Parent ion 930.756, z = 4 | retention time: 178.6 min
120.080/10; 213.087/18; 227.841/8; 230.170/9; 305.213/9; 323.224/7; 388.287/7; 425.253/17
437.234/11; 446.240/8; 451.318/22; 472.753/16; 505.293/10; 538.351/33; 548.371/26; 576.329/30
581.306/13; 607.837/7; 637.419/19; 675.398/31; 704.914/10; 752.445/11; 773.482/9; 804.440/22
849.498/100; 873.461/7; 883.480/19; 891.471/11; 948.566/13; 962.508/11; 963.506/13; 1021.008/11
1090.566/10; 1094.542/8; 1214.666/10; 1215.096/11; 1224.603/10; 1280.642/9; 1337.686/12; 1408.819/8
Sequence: [TMTpro]-AEAVESAQAGDK[TMTpro]C[Carbamidomethyl]DFTGTLIVVPDVSK[TMTpro] 99%
Chemical formula: C144[13C]21H270N34[15N]6O53S
Intensity explained: 73%
Bond coverage: 17 of 26
Taxon: Homo sapiens
Neutral mass: 3718.995 Da
Order not shown by the fragments: A1-E2, A9-K12, C13-D14, T16-L19, I20-V21
Interpreted peaks: y1 (451.318) | y2 (538.351) | y3 (637.419) | y4 (752.445) | y5 (849.498) | y5²⁺ (425.253) | y6 (948.566) | b2 (505.293) | b3 (576.329) | b4 (675.398) | b5 (804.440) | b6 (891.471) | b7 (962.508) | b8 (1090.566) | b12²⁺ (883.480) | b14²⁺ (1021.008) | b15²⁺ (1094.542) | b19²⁺ (1280.642) | b6-H2O (873.461) | b18-H2O²⁺ (1215.096) | internal-PD (213.087) | F immonium (120.080) | cleaved tag (305.213) | b7 isotope (963.506)

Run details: The specimen is from Homo sapiens. The sample: method: TMTpro 18-plex, Orbitrap HCD MS2. Digest: trypsin. Fragmentation technique: HCD.